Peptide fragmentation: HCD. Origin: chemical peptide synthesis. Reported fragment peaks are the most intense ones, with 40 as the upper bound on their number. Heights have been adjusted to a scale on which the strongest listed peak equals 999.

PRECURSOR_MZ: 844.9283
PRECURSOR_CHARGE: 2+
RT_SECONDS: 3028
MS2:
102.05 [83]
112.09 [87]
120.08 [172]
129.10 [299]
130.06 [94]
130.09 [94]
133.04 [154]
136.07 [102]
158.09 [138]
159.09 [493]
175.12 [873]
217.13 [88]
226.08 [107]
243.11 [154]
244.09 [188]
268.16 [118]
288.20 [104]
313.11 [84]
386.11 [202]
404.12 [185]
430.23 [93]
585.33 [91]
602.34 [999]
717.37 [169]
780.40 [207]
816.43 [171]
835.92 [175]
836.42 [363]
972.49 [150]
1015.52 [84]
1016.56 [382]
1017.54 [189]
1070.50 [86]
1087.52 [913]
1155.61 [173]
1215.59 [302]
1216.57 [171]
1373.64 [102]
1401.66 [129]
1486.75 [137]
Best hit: ENC[+57.0215]IRSIVDQWIR (confident, 99%)
Modified residues: carbamidomethylation on C3
Molecular formula: C72H117N23O22S
Calculated mass: 1687.8464 Da
Explained intensity: 77%
Bond coverage: 10 of 12
Order taken from the database: I4-R5, S6-I7
Annotation: a1 at 102.05, imm R-NH3 at 112.09, imm C(cam) at 133.04, y1-NH3 at 158.09, imm W at 159.09, y1 at 175.12, b2-H2O at 226.08, b2 at 244.09, y2 at 288.20, b3-H2O at 386.11, b3 at 404.12, y4 at 602.34, y5 at 717.37, y12^2+ at 780.40, y6 at 816.43, parent-H2O^2+ at 835.92, parent-NH3^2+ at 836.42, b8 at 972.49, y8 at 1016.56, b9-NH3 at 1070.50, b9 at 1087.52, y9-NH3 at 1155.61, b10 at 1215.59, b11 at 1401.66